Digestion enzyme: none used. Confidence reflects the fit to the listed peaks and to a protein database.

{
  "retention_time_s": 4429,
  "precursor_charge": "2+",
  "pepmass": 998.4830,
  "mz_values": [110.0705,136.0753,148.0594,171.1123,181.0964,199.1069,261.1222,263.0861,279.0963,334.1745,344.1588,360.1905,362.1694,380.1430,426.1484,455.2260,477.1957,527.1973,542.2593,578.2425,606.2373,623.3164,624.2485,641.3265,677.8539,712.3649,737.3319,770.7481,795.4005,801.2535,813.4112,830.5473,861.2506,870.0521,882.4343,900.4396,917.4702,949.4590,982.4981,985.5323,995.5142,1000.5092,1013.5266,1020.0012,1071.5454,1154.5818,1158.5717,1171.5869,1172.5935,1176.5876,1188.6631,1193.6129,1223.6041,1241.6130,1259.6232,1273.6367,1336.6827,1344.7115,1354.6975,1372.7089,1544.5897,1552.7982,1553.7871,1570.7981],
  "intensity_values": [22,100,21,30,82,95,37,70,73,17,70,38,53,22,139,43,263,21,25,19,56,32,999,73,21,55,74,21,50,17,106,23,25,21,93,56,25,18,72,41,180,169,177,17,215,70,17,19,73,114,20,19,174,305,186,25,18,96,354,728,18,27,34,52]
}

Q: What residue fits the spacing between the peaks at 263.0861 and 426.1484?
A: It works out to 163.0623, which fits tyrosine (Y) (residue mass 163.0633).

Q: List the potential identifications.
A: YPVPPPYSVATSLPTYDE
Assignment confidence: 99%

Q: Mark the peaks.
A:
y1 148.0594
y2 263.0861
y3 426.1484
y4 527.1973
y5 624.2485
y6 737.3319
b2 261.1222
b3 360.1905
b9 1000.5092
b10 1071.5454
b11 1172.5935
b12 1259.6232
b13 1372.7089
b15 1570.7981
y5-H2O 606.2373
b9-H2O 982.4981
b11-H2O 1154.5818
b12-H2O 1241.6130
b13-H2O 1354.6975
b15-H2O 1552.7982
a13 1344.7115
internal-VA 171.1123
internal-PT-H2O 181.0964
internal-PT 199.1069
internal-YD 279.0963
internal-PTY-H2O 344.1588
internal-PTY 362.1694
internal-TYD 380.1430
internal-PPPY 455.2260
internal-PTYD 477.1957
internal-PPPYS 542.2593
internal-PPPYSV 641.3265
Imm-Y 136.0753

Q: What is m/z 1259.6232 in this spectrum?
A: m/z 1259.6232 represents b12, namely the first 12 residues (YPVPPPYSVATS), charge 1+.